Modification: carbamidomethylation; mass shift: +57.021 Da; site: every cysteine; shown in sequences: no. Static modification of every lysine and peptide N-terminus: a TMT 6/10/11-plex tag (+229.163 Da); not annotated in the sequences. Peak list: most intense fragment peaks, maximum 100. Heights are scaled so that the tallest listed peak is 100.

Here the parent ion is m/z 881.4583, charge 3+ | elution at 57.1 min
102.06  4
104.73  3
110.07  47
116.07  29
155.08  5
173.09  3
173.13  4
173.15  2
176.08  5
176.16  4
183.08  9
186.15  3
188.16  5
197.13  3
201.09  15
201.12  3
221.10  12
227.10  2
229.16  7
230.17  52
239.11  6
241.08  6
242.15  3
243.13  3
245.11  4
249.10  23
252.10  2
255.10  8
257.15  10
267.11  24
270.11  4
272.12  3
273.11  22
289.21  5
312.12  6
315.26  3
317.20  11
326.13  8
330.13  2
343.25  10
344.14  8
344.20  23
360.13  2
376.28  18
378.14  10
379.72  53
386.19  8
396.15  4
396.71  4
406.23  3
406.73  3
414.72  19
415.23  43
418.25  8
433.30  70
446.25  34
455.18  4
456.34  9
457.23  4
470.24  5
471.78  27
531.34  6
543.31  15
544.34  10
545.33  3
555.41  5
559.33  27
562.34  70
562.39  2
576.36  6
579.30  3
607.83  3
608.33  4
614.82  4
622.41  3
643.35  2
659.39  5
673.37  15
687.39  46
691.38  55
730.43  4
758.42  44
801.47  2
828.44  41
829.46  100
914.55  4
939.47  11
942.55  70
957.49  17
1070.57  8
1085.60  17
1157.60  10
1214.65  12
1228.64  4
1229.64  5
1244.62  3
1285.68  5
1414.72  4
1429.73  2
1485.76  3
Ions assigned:
- 376.28: y1 +K
- 433.30: y2 +G
- 562.34: y3 +E
- 691.38: y4 +E
- 828.44: y5 +H
- 414.72: y5²⁺
- 957.49: y6 +E
- 1070.57: y7 +L
- 1157.60: y8 +S
- 579.30: y8²⁺
- 1228.64: y9 +A
- 614.82: y9²⁺
- 317.20: b1 +S
- 446.25: b2 +E
- 559.33: b3 +L
- 687.39: b4 +Q
- 758.42: b5 +A
- 829.46: b6 +A
- 942.55: b7 +L
- 1085.60: b8 +E[+14.0157]
- 1214.65: b9 +E
- 1285.68: b10 +A
- 1414.72: b11 +E
- 1485.76: b12 +A
- 673.37: y4-H2O
- 939.47: y6-H2O
- 470.24: y6-H2O²⁺
- 289.21: a1
- 418.25: a2
- 531.34: a3
- 659.39: a4
- 730.43: a5
- 801.47: a6
- 914.55: a7
- 173.09: int(EA-CO)
- 173.13: int(SL-CO)
- 183.08: int(EA-H2O)
- 201.09: int(EA)
- 201.12: int(SL)
- 229.16: int(LE[+14.0157]-CO)
- 239.11: int(EH-CO)
- 242.15: int(LQ)
- 243.13: int(EL)
- 245.11: int(E[+14.0157]E-CO)
- 249.10: int(EH-H2O)
- 255.10: int(E[+14.0157]E-H2O)
- 257.15: int(LE[+14.0157])
- 267.11: int(EH)
- 272.12: int(AEA)
- 273.11: int(E[+14.0157]E)
- 312.12: int(EAE-H2O)
- 326.13: int(E[+14.0157]EA-H2O)
- 330.13: int(EAE)
- 344.14: int(E[+14.0157]EA)
- 378.14: int(EHE-H2O)
- 386.19: int(LE[+14.0157]E)
- 396.15: int(EHE)
- 457.23: int(ALE[+14.0157]E)
- 102.06: imm E
- 110.07: imm H
- 230.17: tag ion
- 1229.64: y9+i
Putative IDs:
1. SELQAALE[+14.0157]EAEASLEHEEGK (prob. 90%)
Elemental formula: C107[13C]8H186N26[15N]2O42 | Precursor error: +1.6 ppm | Cleavages seen: 19 of 19 | Protein match: Myosin-1 (Myh1, Q5SX40) | Protein positions: 1545-1564 | Organism: Mus musculus | Observed mass: 2641.353 Da | Stretches of unproven order: none

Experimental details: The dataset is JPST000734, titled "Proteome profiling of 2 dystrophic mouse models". Source organism: Mus musculus. Recorded for this sample: strain: C57BL/6 background; material: tibialis anterior muscle; health: mixed: healthy and Duchenne muscular dystrophy models; time: 80 weeks of age; multiplexed genotypes: wild type, mdx, mdx52 (3 mice each); fraction: IEF fraction 30. The digest was prepared with trypsin. The mass spectrometer used was Q Exactive, with HCD as the fragmentation method.